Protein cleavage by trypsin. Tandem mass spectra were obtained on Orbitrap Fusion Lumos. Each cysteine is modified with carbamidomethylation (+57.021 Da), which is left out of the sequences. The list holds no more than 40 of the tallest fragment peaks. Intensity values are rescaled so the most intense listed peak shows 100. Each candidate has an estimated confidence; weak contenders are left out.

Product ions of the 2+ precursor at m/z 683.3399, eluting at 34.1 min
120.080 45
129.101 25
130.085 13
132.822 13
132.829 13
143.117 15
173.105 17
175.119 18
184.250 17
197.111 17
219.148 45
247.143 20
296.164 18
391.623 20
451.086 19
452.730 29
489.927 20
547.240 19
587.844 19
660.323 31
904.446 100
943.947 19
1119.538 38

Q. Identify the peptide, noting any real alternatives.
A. {"FVTNPFIENER": "99%"}

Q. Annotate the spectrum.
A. 120.080 Imm-F, 175.119 y1, 219.148 a2, 247.143 b2, 452.730 y7²⁺, 547.240 y4, 660.323 y5, 904.446 y7, 1119.538 y9